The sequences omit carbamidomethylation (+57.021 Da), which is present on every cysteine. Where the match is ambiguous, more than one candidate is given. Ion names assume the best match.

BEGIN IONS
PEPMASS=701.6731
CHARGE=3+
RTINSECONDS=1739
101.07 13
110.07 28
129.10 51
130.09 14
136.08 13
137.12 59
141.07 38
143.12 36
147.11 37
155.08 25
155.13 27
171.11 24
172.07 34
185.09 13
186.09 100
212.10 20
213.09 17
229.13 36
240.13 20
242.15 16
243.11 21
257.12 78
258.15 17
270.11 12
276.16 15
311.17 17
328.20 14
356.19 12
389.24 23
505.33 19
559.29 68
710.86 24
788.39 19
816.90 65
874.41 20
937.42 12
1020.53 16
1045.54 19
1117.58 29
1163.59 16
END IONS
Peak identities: imm H (110.07); b3 (186.09); a4 (229.13); internal-AAV (242.15); b4 (257.12); a5 (328.20); b5 (356.19); y14^2 (710.86); y16^2 (816.90); y17^2 (874.41)
Best candidate: GGAAVDPDSGLEHSAHVLEKGG (probable)
Taxon: Homo sapiens; Neutral mass: 2101.997 Da

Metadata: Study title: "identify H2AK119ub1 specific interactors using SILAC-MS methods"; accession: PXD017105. The sample material stems from Homo sapiens. SILAC-labelled 293T nuclear extract; pull-down with biotinylated H2A or H2AK119ub1 mononucleosomes on streptavidin beads; light and heavy eluates combined, in-gel digested; nano-LC-MS/MS on Easy nLC 1000 with Q Exactive. The protease here was trypsin. The spectra come from Q Exactive, and fragmentation was by HCD.